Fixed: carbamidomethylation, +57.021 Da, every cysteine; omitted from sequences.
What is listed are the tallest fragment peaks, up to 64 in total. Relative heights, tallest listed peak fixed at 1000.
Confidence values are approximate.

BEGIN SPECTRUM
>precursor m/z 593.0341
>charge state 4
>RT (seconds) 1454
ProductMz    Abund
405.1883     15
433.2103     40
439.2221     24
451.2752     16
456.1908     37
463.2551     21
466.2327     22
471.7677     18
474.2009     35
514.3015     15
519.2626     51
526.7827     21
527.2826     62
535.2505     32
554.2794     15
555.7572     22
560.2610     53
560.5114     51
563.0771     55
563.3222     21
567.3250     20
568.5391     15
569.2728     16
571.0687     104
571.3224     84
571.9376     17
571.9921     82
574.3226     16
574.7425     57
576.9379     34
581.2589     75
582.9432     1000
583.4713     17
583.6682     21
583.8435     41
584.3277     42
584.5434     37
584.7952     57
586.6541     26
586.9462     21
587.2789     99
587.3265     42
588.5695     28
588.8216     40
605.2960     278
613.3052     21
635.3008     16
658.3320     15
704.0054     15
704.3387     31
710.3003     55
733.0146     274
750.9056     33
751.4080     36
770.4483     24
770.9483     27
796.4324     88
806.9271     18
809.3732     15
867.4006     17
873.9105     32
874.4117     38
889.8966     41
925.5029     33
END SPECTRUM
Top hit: RYNM[+15.9949]EVRQHAFNANGVSNVF (prob. 0.75)
Precursor neutral mass: 2368.107 Da
Fragment matches: 405.1883: b6(2+) | 466.2327: y4 | 581.2589: b4 | 605.2960: y6-NH3 | 635.3008: b16(3+) | 710.3003: b5 | 809.3732: b6 | 874.4117: b14(2+)

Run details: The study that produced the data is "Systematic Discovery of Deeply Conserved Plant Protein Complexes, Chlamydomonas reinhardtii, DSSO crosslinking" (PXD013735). This one is from Chlamydomonas reinhardtii. The sample: run type: fraction series; strain: UTEX 90; material: whole-cell native extract; treatment: DSSO crosslinking (0.5 mM, 1 hour); extract: size exclusion chromatography fraction of native extract; fraction: SEC fraction 15. The protein sample was treated with chymotrypsin for digestion. The fragmentation method was CID, and the measurements were made on Orbitrap Fusion Lumos.